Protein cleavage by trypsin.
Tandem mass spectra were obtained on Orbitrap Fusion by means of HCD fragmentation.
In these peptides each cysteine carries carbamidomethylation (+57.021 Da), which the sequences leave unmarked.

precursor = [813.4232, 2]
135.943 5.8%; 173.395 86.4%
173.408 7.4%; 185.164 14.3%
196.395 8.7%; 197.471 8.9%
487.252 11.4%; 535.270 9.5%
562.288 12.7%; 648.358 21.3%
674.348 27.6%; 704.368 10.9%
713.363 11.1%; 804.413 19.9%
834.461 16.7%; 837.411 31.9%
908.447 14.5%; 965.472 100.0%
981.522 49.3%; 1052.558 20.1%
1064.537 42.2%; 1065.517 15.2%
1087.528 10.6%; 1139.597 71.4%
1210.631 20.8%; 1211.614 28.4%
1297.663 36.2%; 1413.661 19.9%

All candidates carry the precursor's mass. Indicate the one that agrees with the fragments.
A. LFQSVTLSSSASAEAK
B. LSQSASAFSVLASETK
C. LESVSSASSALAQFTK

Option: B; peptide: LSQSASAFSVLASETK. Matched fragment ions of the b and y series: 1 for A, 10 for B and 1 for C.

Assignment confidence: 99%
Labelled peaks:
535.27: y5
648.36: y6
834.46: y8
981.52: y9
1052.56: y10
1139.60: y11
1210.63: y12
1297.66: y13
713.36: y14++
487.25: b5
704.37: y14-H2O++
804.41: prec-H2O++